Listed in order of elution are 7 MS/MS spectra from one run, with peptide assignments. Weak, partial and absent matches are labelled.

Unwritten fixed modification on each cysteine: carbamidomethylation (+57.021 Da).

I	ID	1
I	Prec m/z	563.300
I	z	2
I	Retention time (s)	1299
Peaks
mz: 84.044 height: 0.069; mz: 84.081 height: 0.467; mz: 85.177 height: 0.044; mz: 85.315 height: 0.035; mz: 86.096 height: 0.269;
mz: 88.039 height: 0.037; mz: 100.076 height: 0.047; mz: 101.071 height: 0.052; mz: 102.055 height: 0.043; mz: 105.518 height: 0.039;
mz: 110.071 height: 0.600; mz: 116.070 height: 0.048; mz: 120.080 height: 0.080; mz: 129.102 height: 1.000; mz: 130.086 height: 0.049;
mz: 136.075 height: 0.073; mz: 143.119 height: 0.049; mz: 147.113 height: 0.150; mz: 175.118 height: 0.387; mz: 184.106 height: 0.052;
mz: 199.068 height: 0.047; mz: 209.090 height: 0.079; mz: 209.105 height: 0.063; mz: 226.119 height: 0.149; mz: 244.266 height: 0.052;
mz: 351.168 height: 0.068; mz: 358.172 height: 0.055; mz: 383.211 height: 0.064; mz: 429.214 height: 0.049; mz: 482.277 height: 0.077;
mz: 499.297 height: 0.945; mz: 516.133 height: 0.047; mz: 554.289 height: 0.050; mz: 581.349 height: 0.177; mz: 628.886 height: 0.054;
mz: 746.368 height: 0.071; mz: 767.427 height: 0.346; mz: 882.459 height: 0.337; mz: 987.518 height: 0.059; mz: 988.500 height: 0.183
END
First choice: NKDWVVHAR selected as M+1
Confidence: 0.99
Backbone bonds with an ion: 6 of 8
Measured neutral mass: 1124.585 Da (M+1 peak)
Residues whose order the peaks leave open: N1-K2, H7-A8
Ions assigned: 175.118 [y1], 383.211 [y3], 482.277 [y4], 581.349 [y5], 767.427 [y6], 882.459 [y7], 358.172 [b3], 226.119 [b2-NH3], 554.289 [precursor-NH3 2+], 84.081 [Imm-K-NH3], 88.039 [Imm-D], 110.071 [Imm-H]

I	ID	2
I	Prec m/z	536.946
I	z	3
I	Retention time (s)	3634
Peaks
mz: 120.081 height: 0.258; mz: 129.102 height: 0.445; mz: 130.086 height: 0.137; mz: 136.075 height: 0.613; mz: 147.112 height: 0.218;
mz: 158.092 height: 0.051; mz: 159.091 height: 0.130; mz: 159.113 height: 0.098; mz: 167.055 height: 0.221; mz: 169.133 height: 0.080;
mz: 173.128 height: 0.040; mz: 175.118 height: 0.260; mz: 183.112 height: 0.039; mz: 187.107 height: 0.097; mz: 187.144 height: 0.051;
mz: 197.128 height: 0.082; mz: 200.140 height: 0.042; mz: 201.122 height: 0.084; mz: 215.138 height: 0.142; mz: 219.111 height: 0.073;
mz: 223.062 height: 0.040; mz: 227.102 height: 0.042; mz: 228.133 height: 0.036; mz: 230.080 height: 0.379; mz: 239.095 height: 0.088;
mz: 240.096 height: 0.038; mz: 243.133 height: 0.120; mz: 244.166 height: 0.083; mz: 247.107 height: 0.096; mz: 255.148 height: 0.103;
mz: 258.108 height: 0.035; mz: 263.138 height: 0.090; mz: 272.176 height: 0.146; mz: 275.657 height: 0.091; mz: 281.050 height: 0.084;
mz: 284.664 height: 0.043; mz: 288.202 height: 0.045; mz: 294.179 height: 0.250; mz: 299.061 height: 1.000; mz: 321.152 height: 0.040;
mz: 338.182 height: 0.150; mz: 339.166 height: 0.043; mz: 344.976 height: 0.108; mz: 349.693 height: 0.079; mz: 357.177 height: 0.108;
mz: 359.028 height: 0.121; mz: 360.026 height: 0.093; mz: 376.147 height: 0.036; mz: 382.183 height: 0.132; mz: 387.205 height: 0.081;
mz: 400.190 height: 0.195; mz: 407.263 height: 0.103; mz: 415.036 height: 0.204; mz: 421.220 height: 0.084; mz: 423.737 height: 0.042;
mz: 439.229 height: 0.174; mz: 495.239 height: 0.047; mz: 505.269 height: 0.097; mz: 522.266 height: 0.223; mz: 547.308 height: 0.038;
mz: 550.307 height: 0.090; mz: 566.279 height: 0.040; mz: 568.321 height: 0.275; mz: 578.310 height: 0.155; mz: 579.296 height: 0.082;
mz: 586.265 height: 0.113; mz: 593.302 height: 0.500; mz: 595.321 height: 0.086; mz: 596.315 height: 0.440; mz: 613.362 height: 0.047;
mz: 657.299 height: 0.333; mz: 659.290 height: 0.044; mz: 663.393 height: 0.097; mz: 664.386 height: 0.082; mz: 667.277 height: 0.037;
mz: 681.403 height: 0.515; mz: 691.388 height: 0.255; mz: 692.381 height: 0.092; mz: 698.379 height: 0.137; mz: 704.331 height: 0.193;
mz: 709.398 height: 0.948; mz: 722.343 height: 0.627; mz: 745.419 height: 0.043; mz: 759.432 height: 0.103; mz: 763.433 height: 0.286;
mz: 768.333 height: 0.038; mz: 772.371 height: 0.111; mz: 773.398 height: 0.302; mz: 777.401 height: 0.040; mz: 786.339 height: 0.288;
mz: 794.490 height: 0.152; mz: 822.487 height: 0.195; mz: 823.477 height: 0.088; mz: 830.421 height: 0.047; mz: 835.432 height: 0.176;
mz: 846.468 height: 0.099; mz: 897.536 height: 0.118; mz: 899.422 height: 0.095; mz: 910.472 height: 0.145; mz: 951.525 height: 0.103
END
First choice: ENRPVLIEAM[Oxidation]TYR selected as M+1
Confidence: 0.99
Backbone bonds with an ion: 9 of 12
Measured neutral mass: 1607.816 Da (M+1 peak)
Residues whose order the peaks leave open: E1-R3, P4-V5
Ions assigned: 175.118 [y1], 338.182 [y2], 439.229 [y3], 586.265 [y4], 657.299 [y5], 786.339 [y6], 899.422 [y7], 400.190 [b3], 596.315 [b5], 709.398 [b6], 822.487 [b7], 951.525 [b8], 158.092 [y1-NH3], 321.152 [y2-NH3], 421.220 [y3-H2O], 522.266 [y4-CH4SO], 593.302 [y5-CH4SO], 722.343 [y6-CH4SO], 768.333 [y6-H2O], 835.432 [y7-CH4SO], 382.183 [b3-H2O], 578.310 [b5-H2O], 691.388 [b6-H2O], 568.321 [a5], 681.403 [a6], 794.490 [a7], 136.075 [Imm-Y]

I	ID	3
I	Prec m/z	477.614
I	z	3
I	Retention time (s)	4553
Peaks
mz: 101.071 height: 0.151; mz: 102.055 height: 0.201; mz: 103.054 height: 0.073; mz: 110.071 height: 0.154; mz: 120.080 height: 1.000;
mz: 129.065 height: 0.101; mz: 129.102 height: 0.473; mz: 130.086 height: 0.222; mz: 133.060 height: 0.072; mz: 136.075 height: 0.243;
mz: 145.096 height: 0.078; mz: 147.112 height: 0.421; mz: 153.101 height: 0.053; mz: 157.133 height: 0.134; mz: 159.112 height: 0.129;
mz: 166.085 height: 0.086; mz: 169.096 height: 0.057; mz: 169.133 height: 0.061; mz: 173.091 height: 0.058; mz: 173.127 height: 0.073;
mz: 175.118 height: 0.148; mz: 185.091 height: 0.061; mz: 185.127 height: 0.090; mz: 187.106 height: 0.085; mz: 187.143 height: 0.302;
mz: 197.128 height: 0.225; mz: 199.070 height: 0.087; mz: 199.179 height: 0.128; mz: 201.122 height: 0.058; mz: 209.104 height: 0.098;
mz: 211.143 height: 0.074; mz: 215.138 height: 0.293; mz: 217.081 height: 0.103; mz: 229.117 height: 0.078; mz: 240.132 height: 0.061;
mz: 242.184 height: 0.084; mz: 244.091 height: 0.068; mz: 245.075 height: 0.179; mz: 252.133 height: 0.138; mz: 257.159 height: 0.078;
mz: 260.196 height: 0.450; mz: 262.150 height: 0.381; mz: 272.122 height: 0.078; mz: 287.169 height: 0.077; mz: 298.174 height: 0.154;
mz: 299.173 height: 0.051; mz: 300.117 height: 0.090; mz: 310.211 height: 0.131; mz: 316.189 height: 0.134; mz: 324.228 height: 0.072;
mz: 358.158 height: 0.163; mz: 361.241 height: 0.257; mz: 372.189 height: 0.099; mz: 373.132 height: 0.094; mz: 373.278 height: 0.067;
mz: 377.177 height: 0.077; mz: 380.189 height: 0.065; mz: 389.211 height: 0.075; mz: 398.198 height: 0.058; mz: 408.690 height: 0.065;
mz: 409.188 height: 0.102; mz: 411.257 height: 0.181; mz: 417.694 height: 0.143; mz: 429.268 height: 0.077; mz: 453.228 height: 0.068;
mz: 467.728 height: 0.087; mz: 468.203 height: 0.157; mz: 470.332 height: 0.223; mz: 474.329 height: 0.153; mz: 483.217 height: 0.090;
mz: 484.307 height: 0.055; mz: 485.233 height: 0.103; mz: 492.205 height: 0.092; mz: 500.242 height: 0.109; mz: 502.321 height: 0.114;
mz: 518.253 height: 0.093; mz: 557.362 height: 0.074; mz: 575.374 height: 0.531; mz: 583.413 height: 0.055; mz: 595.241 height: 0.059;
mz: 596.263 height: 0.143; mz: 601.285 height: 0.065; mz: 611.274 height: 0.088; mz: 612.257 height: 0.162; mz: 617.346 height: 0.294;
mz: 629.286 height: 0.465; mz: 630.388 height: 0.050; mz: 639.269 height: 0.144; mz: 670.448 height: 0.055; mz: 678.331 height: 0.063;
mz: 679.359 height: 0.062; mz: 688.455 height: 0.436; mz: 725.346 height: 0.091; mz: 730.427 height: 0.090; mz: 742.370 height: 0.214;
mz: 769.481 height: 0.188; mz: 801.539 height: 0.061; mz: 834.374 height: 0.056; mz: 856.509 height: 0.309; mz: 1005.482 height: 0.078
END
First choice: KQDQEIITLTLK selected as M+1
Confidence: 0.99
Backbone bonds with an ion: 10 of 11
Species: Mytilus edulis
Measured neutral mass: 1429.820 Da (M+1 peak)
Residues whose order the peaks leave open: K1-Q2
Ions assigned: 147.112 [y1], 260.196 [y2], 361.241 [y3], 474.329 [y4], 575.374 [y5], 688.455 [y6], 801.539 [y7], 257.159 [b2], 372.189 [b3], 500.242 [b4], 629.286 [b5], 742.370 [b6], 129.102 [y1-H2O], 130.086 [y1-NH3], 242.184 [y2-H2O], 557.362 [y5-H2O], 670.448 [y6-H2O], 240.132 [b2-NH3], 120.080 [b2-H2O 2+], 483.217 [b4-NH3], 611.274 [b5-H2O], 612.257 [b5-NH3], 725.346 [b6-NH3], 373.132 [internal DQE], 429.268 [internal ITLT], 101.071 [Imm-Q], 102.055 [Imm-E]

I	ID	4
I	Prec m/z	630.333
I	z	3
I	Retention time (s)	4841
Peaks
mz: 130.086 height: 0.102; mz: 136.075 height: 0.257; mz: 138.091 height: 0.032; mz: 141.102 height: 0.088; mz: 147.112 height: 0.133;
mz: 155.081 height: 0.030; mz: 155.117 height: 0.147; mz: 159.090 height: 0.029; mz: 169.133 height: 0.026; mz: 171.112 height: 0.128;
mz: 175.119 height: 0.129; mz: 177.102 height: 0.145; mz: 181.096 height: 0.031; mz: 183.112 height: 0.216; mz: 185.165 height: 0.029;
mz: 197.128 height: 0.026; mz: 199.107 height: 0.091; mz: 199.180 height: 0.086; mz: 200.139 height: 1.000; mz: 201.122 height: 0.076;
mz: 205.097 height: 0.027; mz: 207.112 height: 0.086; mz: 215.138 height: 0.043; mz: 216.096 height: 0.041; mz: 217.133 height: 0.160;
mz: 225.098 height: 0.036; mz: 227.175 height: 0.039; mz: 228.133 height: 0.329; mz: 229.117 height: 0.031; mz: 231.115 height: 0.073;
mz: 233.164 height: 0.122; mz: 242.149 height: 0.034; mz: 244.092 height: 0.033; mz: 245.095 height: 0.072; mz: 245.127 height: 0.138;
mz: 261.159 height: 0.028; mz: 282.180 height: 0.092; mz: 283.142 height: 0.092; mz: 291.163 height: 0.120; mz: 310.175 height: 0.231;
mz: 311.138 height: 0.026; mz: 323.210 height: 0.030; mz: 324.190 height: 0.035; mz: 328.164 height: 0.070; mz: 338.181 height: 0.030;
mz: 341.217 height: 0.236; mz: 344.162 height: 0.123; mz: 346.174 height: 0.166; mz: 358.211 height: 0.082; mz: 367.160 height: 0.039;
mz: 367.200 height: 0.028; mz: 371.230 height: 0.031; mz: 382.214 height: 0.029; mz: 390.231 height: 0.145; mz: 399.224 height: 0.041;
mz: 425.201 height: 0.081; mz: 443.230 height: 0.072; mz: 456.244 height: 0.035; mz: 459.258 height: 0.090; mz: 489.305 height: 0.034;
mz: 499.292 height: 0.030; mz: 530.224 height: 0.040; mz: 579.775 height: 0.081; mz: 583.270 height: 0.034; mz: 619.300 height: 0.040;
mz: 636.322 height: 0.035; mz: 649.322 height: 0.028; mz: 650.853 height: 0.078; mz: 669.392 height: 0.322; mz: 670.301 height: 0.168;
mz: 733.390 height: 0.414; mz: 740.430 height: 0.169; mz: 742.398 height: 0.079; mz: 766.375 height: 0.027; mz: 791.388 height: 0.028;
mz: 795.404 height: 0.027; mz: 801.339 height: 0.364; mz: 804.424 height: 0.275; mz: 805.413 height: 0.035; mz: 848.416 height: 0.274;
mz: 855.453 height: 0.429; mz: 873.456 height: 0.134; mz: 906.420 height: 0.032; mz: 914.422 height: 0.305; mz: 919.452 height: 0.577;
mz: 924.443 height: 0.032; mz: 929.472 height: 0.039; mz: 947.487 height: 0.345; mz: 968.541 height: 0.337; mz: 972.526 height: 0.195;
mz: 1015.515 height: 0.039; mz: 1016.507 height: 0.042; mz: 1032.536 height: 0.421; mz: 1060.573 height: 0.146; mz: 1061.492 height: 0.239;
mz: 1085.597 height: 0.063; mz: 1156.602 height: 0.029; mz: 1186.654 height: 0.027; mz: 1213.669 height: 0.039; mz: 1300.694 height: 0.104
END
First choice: GFQSAISHIVGGTSNSVAR selected as M+1
Confidence: 0.35
Also possible: something unlisted, probability 0.65
Measured neutral mass: 1887.977 Da (M+1 peak)
Ions assigned: 175.119 [y1], 791.388 [y8], 848.416 [y9], 947.487 [y10], 1060.573 [y11], 205.097 [b2], 929.472 [y10-H2O], 924.443 [b9-NH3], 177.102 [a2]

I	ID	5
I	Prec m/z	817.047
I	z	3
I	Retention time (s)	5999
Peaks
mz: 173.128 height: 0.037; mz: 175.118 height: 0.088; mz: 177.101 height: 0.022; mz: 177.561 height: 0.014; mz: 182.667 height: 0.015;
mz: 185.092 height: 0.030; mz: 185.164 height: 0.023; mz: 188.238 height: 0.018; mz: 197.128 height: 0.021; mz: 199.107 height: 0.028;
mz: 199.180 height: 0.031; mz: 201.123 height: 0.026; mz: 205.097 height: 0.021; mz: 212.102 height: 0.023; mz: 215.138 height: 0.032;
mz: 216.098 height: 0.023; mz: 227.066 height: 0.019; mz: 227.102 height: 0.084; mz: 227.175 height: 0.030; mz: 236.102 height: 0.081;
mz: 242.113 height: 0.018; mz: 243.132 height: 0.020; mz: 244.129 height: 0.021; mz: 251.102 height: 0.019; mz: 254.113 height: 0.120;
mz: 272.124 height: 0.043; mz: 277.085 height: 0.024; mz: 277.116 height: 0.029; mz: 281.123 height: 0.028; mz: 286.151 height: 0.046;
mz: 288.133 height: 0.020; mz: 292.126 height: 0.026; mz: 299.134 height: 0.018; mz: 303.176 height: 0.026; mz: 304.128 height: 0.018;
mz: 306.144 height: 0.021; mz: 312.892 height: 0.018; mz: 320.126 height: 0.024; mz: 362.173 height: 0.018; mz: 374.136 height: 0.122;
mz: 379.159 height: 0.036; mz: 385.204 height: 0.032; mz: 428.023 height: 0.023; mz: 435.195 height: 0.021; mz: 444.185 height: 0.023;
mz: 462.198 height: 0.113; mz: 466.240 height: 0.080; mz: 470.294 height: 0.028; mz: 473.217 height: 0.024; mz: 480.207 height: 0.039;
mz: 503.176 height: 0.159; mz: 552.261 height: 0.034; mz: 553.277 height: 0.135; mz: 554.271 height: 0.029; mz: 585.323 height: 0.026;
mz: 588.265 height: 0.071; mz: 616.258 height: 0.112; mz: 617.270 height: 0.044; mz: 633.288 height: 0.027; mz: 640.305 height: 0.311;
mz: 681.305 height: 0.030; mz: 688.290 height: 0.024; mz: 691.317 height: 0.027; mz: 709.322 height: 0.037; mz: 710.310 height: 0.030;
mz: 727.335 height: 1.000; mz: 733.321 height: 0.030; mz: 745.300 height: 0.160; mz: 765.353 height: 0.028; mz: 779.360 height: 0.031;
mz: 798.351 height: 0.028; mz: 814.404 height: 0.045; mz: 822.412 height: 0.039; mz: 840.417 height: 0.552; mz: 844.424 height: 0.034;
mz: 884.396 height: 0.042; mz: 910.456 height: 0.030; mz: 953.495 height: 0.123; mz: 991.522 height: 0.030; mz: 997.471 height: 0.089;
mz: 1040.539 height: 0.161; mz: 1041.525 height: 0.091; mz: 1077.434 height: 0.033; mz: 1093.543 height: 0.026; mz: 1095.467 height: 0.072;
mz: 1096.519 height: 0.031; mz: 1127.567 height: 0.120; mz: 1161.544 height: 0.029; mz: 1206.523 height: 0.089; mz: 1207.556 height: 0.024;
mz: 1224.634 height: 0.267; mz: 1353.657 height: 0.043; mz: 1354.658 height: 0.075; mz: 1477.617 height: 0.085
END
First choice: GTGTYPEM[Oxidation]EIEPSSLLSSSYQR selected as M+1
Confidence: 0.99
Backbone bonds with an ion: 14 of 21
Species: Mytilus edulis
Measured neutral mass: 2448.119 Da (M+1 peak)
Residues whose order the peaks leave open: G1-G3, T4-Y5, P6-I10
Ions assigned: 175.118 [y1], 303.176 [y2], 466.240 [y3], 553.277 [y4], 640.305 [y5], 727.335 [y6], 840.417 [y7], 953.495 [y8], 1040.539 [y9], 1127.567 [y10], 1224.634 [y11], 1353.657 [y12], 216.098 [b3], 480.207 [b5], 1095.467 [b10], 286.151 [y2-NH3], 709.322 [y6-H2O], 710.310 [y6-NH3], 822.412 [y7-H2O], 299.134 [b4-H2O], 462.198 [b5-H2O], 688.290 [b7-H2O], 1477.617 [b14-H2O], 173.128 [internal SL-CO], 185.092 [internal PS], 199.107 [internal PE-CO], 199.180 [internal LL-CO], 201.123 [internal SL], 215.138 [internal EI-CO], 227.102 [internal PE], 227.175 [internal LL], 243.132 [internal EI], 251.102 [internal SY], 254.113 [internal PSS-H2O], 272.124 [internal PSS], 277.085 [internal EM[Oxidation]], 292.126 [internal YQ], 362.173 [internal TYP], 374.136 [internal PEM[Oxidation]], 379.159 [internal SYQ], 503.176 [internal PEM[Oxidation]E], 585.323 [internal PSSLLS], 1354.658 [y12 13C]

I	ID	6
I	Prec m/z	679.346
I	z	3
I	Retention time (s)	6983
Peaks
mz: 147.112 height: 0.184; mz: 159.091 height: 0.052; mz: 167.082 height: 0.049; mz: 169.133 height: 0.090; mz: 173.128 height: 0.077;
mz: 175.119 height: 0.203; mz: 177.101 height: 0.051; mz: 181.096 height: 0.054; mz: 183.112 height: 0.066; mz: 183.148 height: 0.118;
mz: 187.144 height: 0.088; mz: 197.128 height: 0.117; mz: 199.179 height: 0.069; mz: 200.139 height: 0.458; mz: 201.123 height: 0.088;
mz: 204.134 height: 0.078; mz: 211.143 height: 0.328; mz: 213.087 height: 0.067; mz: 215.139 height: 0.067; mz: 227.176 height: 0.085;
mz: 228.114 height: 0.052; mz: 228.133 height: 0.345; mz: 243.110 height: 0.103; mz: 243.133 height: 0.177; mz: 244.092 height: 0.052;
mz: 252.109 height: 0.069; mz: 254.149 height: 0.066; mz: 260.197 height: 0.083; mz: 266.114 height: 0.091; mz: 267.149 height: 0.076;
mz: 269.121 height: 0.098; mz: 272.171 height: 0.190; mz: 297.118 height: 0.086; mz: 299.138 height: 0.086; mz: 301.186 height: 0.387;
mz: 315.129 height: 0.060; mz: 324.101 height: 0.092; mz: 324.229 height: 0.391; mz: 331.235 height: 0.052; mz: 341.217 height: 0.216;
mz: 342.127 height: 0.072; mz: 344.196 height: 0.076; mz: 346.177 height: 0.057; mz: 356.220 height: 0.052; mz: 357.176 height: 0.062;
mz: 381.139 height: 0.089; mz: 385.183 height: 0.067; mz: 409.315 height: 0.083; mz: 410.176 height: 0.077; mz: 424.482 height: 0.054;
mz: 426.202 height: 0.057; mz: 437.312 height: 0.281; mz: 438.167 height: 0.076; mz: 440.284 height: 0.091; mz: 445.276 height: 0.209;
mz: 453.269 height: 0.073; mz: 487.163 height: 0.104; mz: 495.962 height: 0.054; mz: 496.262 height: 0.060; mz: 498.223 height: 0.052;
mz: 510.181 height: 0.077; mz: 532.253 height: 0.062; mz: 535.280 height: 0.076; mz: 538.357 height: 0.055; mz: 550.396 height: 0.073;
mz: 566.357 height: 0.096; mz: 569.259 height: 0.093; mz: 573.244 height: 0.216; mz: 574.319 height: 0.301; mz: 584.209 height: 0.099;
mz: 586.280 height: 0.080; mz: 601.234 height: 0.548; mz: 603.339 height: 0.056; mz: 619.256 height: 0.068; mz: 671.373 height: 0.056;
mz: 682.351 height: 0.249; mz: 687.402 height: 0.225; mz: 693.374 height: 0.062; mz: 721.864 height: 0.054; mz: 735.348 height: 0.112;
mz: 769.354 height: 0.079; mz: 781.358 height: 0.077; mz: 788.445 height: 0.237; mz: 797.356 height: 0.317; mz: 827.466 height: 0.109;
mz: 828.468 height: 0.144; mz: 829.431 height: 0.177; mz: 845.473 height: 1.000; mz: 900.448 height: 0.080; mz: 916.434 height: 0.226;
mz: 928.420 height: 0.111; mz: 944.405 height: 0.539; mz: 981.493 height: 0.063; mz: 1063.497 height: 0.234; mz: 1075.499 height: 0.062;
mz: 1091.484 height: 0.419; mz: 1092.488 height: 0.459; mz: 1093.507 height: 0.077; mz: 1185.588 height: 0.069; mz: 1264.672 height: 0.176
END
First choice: YGENHPVFFVGTLENALK selected as M+1
Confidence: 0.99
Backbone bonds with an ion: 11 of 17
Species: Mytilus edulis
Measured neutral mass: 2035.016 Da (M+1 peak)
Residues whose order the peaks leave open: Y1-H5, P6-V7
Ions assigned: 147.112 [y1], 260.197 [y2], 331.235 [y3], 445.276 [y4], 574.319 [y5], 687.402 [y6], 788.445 [y7], 845.473 [y8], 601.234 [b5], 797.356 [b7], 1091.484 [b9], 827.466 [y8-H2O], 584.209 [b5-NH3], 573.244 [a5], 1063.497 [a9], 297.118 [internal ENA-H2O], 315.129 [internal ENA], 344.196 [internal PVF], 357.176 [internal LEN], 828.468 [y8-H2O 13C], 1092.488 [b9 13C]

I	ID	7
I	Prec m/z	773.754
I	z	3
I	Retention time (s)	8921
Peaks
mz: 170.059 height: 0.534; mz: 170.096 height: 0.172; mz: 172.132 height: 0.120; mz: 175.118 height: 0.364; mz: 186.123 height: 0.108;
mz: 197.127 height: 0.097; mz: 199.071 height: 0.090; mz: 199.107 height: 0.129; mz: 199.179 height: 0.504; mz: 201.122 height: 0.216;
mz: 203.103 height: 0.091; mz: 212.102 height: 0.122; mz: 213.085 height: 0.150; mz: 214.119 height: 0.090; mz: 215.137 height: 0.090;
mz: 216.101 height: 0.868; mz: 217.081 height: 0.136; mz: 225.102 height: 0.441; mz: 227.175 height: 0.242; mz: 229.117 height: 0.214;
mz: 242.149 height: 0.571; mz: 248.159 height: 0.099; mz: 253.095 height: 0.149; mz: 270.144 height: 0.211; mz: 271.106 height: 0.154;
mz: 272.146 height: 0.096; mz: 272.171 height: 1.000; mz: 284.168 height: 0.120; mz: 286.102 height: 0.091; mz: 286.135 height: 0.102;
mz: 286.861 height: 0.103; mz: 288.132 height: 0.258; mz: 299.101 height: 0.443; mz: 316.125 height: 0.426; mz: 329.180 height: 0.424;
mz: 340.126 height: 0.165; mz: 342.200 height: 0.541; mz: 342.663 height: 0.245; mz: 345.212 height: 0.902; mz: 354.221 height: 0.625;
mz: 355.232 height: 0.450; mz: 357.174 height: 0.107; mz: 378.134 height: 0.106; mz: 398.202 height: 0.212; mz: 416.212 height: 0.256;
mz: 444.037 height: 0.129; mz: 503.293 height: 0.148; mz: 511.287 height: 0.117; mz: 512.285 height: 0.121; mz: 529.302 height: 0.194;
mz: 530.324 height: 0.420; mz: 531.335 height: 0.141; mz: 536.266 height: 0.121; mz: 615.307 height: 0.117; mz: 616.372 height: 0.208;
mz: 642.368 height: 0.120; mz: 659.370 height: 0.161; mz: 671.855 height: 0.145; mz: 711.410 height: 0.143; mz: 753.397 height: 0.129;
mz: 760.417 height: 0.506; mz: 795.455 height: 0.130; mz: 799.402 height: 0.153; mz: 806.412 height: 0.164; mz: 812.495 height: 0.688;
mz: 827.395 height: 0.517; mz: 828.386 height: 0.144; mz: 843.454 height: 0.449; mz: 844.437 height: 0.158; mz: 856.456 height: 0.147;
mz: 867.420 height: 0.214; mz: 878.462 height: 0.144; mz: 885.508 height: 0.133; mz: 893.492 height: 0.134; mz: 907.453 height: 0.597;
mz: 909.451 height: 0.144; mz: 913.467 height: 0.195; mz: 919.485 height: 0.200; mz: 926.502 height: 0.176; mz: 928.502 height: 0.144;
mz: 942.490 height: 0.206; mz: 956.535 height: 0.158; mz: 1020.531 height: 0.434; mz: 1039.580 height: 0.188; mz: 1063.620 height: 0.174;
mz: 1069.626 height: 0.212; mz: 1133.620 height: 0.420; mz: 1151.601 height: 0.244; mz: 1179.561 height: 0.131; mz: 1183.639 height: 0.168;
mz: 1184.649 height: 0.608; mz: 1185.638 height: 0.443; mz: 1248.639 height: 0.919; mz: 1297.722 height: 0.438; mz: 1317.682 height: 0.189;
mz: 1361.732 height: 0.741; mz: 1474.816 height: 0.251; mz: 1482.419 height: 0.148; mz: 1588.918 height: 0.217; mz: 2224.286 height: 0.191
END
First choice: WESSLQLLIDLLM[Oxidation]TEGKPTK selected as M+1
Confidence: 0.98
Backbone bonds with an ion: 12 of 19
Species: Mytilus edulis
Measured neutral mass: 2318.240 Da (M+1 peak)
Residues whose order the peaks leave open: W1-E2, S3-L7, G16-K17, T19-K20
Ions assigned: 248.159 [y2], 345.212 [y3], 530.324 [y5], 659.370 [y6], 760.417 [y7], 907.453 [y8], 1020.531 [y9], 1133.620 [y10], 1248.639 [y11], 1361.732 [y12], 1474.816 [y13], 316.125 [b2], 843.454 [y8-CH4SO], 956.535 [y9-CH4SO], 1069.626 [y10-CH4SO], 1184.649 [y11-CH4SO], 827.395 [b7-NH3], 288.132 [a2], 329.180 [internal SLQ], 342.200 [internal LID], 355.232 [internal LQL], 378.134 [internal M[Oxidation]TE], 416.212 [internal SSLQ]

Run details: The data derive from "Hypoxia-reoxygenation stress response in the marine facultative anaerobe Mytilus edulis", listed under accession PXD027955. The sample was obtained from Mytilus edulis. Sample details: material: digestive gland mitochondria; extract: phosphoprotein enrichment; treatment: normoxic control. Proteins were proteolysed with trypsin. The spectra were recorded on Q Exactive.